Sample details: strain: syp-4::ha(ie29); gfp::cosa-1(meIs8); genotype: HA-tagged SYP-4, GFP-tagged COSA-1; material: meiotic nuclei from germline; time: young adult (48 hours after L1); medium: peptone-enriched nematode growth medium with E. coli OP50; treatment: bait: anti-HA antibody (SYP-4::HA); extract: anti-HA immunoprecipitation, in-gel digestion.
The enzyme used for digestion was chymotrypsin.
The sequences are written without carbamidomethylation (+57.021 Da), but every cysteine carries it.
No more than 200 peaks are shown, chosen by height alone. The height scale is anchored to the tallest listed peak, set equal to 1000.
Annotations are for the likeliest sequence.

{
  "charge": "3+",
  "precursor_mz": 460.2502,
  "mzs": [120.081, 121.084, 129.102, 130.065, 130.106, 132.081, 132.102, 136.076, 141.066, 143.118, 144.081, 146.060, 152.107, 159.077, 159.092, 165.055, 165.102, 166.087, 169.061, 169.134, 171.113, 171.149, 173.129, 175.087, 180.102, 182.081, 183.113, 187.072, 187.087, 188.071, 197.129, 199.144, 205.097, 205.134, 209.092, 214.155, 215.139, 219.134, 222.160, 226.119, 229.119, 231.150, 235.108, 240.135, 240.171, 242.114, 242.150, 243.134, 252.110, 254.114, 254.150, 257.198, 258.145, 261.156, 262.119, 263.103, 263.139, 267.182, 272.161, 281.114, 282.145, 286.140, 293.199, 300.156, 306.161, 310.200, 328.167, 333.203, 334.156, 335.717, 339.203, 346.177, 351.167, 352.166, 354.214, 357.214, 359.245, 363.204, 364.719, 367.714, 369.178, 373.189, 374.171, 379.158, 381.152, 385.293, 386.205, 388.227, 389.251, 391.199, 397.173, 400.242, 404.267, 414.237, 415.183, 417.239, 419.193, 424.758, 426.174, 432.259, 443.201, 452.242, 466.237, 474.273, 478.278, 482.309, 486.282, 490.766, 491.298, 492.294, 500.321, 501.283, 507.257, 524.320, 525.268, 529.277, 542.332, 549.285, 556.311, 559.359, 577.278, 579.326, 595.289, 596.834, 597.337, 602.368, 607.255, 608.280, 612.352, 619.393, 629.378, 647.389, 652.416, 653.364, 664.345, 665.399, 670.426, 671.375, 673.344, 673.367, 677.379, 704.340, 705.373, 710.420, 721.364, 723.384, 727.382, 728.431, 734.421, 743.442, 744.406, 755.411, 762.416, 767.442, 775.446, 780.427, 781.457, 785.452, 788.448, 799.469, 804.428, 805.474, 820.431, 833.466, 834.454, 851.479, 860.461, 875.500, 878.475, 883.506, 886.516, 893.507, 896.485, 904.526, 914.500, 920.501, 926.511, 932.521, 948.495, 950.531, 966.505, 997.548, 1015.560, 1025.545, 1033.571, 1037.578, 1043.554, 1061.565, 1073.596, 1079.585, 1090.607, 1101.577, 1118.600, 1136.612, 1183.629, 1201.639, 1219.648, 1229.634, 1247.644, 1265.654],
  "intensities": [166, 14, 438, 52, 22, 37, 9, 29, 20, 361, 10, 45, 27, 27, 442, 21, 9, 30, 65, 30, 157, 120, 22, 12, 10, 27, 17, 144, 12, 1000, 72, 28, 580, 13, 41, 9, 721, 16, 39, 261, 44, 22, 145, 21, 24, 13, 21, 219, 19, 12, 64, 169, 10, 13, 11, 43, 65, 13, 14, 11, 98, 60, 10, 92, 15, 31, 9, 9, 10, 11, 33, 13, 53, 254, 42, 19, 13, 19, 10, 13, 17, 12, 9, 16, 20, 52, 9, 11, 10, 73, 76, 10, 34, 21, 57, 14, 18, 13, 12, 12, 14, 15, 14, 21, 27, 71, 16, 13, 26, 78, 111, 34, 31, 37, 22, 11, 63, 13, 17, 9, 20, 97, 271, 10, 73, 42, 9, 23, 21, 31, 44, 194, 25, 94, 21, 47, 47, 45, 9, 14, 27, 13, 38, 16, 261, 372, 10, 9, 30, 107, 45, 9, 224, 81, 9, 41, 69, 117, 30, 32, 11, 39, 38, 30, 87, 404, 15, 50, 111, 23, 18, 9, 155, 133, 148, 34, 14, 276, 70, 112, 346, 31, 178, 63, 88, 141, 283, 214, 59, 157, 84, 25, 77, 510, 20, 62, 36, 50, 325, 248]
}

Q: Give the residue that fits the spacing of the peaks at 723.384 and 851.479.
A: For a gap of 128.095, the match is lysine (K), with residue mass 128.095.

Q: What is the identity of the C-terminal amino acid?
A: Tryptophan, symbol W.

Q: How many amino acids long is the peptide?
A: 11 amino acid residues.

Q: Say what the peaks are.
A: 120.081 (immonium F); 121.084 (immonium F iso1); 143.118 (internal GL-CO); 159.077 (internal EG-CO); 159.092 (immonium W); 169.061 (internal EG-H2O); 171.113 (internal GL); 187.072 (internal EG); 187.087 (y1-H2O); 205.097 (y1); 215.139 (a2); 229.119 (internal LD); 235.108 (internal DF-CO); 243.134 (b2); 257.198 (internal KK); 263.103 (internal DF); 272.161 (a3); 282.145 (b3-H2O); 286.140 (internal GLD); 300.156 (b3); 334.156 (y2-H2O); 352.166 (y2); 357.214 (internal LDK); 385.293 (internal KKK); 391.199 (internal KDF); 414.237 (internal GLDK); 415.183 (internal EGLD); 417.239 (y6-H2O++); 500.321 (internal DKKK); 577.278 (y4-H2O); 595.289 (y4); 705.373 (y5-H2O); 723.384 (y5); 833.466 (y6-H2O); 834.454 (y6-NH3); 851.479 (y6); 948.495 (y7-H2O); 966.505 (y7); 1079.585 (y8); 1118.600 (y9-H2O); 1136.612 (y9); 1247.644 (y10-H2O); 1265.654 (y10)

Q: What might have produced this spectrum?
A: LEGLDKKKDFW (confidence 0.99)

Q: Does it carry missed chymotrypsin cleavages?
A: Yes, 3: after L1, L4 and F10.